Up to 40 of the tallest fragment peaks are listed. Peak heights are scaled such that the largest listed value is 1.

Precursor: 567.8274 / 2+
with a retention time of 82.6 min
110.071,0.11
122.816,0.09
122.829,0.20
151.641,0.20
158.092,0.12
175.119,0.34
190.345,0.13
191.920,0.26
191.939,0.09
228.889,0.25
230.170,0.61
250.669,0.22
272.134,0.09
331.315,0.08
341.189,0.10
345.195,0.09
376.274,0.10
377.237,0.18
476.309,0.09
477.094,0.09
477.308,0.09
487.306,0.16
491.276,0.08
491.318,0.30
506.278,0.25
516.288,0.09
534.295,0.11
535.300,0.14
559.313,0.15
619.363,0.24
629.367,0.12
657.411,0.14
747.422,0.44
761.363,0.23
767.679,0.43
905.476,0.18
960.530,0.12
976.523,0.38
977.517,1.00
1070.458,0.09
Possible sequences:
#1 [TMT6plex]-FEIQVNR - high
Formula: C48[13C]4H84N13[15N]O14; Precursor error: +0.6 ppm; Share of listed intensity explained: 34%; Bond coverage: 5 of 6; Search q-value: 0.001
Fragment annotation:
175.119	y1
516.288	y4
629.367	y5
377.237	b1
506.278	b2
619.363	b3
747.422	b4
960.530	b6
158.092	y1-NH3
272.134	y2-NH3
559.313	parent-NH3++
230.170	whole tag

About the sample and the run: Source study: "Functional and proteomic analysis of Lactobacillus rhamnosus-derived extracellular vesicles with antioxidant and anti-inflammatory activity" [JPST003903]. Sample: Lacticaseibacillus rhamnosus. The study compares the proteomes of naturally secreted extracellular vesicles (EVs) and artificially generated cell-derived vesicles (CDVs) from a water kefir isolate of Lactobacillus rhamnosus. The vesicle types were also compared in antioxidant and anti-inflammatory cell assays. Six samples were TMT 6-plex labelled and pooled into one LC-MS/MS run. The digestion used trypsin. Spectra were acquired by HCD fragmentation.